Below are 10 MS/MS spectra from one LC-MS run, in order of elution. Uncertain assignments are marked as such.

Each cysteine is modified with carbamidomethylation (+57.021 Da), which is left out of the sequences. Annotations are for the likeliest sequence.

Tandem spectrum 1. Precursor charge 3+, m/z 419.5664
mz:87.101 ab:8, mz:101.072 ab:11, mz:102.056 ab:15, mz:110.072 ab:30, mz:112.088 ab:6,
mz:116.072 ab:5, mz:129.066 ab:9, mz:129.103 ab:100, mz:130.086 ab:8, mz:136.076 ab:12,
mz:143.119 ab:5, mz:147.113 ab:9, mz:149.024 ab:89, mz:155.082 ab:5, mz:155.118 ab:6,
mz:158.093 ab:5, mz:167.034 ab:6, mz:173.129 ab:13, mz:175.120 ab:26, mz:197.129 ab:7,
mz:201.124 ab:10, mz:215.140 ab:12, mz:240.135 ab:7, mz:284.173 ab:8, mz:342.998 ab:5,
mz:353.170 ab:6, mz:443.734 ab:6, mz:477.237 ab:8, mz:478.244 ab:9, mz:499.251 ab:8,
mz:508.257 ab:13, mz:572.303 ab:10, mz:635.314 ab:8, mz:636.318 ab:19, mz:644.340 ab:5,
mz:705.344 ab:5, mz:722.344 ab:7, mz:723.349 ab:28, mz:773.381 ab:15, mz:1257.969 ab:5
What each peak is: none made
Call: none found

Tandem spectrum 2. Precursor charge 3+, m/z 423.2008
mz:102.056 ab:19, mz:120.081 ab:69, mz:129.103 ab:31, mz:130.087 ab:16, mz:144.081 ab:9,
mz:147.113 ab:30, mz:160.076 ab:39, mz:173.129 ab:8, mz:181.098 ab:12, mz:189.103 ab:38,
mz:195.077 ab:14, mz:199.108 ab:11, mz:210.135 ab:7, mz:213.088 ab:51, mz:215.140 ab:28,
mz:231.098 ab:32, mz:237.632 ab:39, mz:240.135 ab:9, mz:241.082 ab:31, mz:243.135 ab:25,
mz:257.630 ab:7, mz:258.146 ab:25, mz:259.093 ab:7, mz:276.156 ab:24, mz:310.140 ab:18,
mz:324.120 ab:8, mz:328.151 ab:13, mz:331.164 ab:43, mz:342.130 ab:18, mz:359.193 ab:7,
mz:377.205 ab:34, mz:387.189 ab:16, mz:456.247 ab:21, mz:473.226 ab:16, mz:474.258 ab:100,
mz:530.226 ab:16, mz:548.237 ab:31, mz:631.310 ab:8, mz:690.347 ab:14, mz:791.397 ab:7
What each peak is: none made
Call: none found

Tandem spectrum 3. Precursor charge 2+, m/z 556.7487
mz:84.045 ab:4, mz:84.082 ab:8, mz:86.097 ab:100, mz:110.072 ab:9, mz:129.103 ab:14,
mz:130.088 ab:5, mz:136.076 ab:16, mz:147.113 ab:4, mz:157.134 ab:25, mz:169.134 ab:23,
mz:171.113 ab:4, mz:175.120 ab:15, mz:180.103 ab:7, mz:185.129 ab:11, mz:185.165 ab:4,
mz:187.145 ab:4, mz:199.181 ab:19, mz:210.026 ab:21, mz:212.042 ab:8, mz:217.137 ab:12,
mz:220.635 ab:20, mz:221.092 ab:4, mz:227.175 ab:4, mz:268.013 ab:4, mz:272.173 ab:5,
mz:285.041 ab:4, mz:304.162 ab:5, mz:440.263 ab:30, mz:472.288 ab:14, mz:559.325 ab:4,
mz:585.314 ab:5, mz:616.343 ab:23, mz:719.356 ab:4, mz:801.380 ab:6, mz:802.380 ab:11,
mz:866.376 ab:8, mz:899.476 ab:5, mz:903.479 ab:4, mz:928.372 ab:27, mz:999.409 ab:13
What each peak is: none made
Call: unknown

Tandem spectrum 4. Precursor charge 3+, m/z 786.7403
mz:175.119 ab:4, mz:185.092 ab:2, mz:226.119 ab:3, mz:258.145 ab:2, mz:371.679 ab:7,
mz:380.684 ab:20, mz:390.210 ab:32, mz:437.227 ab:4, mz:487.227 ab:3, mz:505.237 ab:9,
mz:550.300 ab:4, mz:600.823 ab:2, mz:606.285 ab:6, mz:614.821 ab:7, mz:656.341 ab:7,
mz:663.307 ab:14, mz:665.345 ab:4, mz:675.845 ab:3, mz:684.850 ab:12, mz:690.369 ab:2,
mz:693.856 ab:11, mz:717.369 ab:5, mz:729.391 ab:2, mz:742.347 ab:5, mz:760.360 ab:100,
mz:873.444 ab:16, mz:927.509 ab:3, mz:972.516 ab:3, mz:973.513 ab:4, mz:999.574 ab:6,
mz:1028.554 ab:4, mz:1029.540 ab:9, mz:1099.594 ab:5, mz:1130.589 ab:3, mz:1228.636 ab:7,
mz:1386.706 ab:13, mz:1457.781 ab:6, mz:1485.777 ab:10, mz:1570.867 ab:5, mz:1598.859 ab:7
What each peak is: none made
Call: no confident match

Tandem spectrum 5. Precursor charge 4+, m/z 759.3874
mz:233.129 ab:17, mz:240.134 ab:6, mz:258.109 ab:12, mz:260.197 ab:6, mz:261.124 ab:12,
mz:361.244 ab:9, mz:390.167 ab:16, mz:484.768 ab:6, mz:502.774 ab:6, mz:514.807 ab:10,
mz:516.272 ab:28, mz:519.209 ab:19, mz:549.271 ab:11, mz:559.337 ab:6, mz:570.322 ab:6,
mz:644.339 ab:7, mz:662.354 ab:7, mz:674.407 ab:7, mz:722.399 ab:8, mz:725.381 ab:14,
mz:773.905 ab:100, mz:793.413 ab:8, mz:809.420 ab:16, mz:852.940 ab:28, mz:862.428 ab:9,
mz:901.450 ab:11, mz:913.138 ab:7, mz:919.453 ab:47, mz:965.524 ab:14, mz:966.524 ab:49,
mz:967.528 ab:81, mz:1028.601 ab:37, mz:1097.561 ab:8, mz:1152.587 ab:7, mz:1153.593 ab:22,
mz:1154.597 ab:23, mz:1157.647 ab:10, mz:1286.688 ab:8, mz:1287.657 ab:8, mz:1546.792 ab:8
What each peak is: none made
Call: none found

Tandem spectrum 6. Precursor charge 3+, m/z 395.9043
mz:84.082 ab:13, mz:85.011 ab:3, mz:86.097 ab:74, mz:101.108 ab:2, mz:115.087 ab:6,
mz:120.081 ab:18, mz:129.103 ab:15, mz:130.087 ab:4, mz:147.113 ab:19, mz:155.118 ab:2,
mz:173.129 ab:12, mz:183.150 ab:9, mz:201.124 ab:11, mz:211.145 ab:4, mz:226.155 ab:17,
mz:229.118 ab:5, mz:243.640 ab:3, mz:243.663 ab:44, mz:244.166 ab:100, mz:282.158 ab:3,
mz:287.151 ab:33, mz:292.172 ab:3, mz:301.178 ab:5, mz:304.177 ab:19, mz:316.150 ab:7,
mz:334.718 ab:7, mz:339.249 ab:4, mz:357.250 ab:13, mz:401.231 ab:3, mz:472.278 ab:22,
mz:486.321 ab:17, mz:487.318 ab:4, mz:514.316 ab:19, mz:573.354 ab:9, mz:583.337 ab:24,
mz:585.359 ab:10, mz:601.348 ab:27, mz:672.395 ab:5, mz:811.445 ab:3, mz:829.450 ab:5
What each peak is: y1 +K at 147.113, y2 +P at 244.166, y3 +L at 357.250, y4 +D at 472.278, y5 +L at 585.359, y6 +S at 672.395, b2 +FR at 304.177, b3 +P at 401.231, b4 +L at 514.316, b5 +S at 601.348, b5++ at 301.178, y1-H2O at 129.103, y1-NH3 at 130.087, y2-H2O at 226.155, b2-NH3 at 287.151, b5-H2O at 583.337, b5-H2O++ at 292.172, b7-H2O at 811.445, a4 at 486.321, a5 at 573.354, int(LS-CO) at 173.129, int(PL-CO) at 183.150, int(LS) at 201.124, int(PL) at 211.145, int(LD) at 229.118, int(SLD) at 316.150, Imm-K-NH3 at 84.082, Imm-L/I at 86.097, Imm-K at 101.108, Imm-F at 120.081
Call: FRPLSLDLPK (0.90)
Formula: C56H92N14O14 | Calculated mass: 1184.6917 Da | Matched intensity: 87%

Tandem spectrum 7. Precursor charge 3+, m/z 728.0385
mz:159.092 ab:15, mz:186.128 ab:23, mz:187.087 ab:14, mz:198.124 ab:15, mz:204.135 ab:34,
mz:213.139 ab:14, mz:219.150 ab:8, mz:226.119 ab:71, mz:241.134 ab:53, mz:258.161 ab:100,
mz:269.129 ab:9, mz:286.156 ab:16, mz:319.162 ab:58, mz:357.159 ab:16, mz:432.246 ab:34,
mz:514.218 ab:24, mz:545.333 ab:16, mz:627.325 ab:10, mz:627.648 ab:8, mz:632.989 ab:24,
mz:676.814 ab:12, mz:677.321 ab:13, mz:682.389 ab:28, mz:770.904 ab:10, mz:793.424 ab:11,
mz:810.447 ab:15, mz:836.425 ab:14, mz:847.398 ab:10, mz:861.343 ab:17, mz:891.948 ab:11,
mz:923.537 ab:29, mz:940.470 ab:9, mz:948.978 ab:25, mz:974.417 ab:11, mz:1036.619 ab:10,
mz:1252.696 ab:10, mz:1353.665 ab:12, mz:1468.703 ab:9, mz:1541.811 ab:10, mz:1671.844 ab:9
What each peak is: none made
Call: unidentified

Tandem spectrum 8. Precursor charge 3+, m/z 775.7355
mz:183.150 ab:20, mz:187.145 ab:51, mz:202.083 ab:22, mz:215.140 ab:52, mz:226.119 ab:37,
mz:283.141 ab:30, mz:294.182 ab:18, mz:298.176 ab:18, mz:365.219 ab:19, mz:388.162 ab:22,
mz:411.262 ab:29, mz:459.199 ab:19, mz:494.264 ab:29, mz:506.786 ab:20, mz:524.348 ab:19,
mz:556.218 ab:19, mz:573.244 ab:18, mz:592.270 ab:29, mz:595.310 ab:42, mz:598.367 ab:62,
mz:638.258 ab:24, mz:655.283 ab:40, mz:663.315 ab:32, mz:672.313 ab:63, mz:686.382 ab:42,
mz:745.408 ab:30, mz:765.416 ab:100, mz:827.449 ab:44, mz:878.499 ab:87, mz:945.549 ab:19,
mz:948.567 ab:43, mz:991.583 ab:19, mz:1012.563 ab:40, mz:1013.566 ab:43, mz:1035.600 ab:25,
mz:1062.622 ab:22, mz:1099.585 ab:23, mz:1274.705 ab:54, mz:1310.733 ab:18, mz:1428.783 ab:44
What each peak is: none made
Call: no peptide assigned

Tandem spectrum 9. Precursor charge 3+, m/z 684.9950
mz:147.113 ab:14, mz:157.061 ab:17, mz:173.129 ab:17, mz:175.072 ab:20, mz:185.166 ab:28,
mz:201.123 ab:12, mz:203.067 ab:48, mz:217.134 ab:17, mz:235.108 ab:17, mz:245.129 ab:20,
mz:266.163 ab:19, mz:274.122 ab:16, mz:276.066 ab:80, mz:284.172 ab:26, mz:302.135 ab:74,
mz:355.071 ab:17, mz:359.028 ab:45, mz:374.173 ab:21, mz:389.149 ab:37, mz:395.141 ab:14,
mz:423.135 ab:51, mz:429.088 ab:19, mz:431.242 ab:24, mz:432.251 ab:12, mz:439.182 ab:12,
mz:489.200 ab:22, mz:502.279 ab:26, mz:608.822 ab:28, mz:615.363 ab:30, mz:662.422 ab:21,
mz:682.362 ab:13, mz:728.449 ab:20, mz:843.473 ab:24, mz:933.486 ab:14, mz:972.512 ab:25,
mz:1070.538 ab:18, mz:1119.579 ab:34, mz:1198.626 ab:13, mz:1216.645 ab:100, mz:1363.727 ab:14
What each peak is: none made
Call: unidentified

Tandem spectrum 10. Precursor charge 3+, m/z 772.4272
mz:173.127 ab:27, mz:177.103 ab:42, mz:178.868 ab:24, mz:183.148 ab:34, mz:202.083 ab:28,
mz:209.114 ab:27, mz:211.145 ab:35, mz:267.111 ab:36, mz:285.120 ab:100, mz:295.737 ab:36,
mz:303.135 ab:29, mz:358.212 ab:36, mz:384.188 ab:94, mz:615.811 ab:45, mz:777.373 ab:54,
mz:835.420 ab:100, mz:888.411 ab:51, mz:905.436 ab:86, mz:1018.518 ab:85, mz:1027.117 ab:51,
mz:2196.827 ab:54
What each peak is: y7 at 777.373, y8 +Q at 905.436, y9 +I at 1018.518, b2 +NS at 202.083, b3 +T at 303.135, y8-NH3 at 888.411, b3-H2O at 285.120, b4-H2O at 384.188, int(PL-CO) at 183.148, int(PL) at 211.145, int(PLF) at 358.212
Call: NSTVVIVPLFNIIQSNVESNK (0.90)
Formula: C103H171N27O33 | Calculated mass: 2314.2533 Da | Matched intensity: 59% | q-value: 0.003

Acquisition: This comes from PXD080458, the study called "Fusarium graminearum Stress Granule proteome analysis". The sample comes from Fusarium graminearum. Recorded for this sample: extract: stress granule-enriched fraction. Digestion of the proteins employed trypsin. For these measurements the instrument was Q Exactive.